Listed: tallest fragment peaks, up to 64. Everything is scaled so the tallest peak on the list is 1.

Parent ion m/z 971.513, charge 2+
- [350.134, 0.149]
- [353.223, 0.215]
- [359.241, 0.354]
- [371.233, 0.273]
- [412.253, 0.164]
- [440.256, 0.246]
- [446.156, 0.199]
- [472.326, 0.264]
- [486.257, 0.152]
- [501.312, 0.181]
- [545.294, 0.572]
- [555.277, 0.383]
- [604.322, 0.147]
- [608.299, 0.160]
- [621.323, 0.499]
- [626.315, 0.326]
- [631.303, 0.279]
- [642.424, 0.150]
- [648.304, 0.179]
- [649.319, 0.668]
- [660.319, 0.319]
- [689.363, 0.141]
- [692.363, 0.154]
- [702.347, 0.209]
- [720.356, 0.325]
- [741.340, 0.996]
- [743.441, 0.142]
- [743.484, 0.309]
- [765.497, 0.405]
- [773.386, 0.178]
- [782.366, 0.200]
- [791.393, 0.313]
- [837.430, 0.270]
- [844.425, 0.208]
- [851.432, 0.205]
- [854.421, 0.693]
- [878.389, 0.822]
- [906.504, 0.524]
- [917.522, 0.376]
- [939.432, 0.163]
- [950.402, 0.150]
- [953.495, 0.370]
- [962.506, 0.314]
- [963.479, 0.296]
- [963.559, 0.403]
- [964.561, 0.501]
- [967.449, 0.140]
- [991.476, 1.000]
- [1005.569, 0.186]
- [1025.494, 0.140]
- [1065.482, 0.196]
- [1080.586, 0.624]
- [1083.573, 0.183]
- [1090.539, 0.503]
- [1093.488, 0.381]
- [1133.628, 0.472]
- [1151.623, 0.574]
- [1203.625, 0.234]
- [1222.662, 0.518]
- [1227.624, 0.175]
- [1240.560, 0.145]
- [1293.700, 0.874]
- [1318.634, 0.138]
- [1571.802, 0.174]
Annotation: 359.241 y3 +LAR, 472.326 y4 +L, 642.424 y6 +GL, 743.484 y7 +T, 917.522 y8 +C(pam), 1080.586 y9 +Y, 1151.623 y10 +A, 1222.662 y11 +A, 1293.700 y12 +A, 1571.802 y14 +N(deam)Y, 371.233 b4, 486.257 b5 +N(deam), 649.319 b6 +Y, 720.356 b7 +A, 791.393 b8 +A, 1025.494 b10 +AY, 353.223 b4-H2O, 631.303 b6-H2O, 702.347 b7-H2O, 773.386 b8-H2O, 844.425 b9-H2O, 621.323 a6, 692.363 a7, 962.506 precursor-H2O++, 350.134 int. N(deam)YA
Sequences that fit:
1) VGLTN(deam)YAAAYC(pam)TGLLLAR (prob. 98%)
Modifications: deamidation on N5 and propionamide on C11
Theoretical neutral mass: 1941.0030 Da
Share of listed intensity explained: 39%
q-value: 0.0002
From protein: Large ribosomal subunit protein uL18 (RPL5, P46777)
Residues: 90-107
Taxon: Homo sapiens

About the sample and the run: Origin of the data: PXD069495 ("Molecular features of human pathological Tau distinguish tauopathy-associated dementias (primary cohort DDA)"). Source species: Homo sapiens. Proteins were digested with trypsin. MS instrument: timsTOF Pro.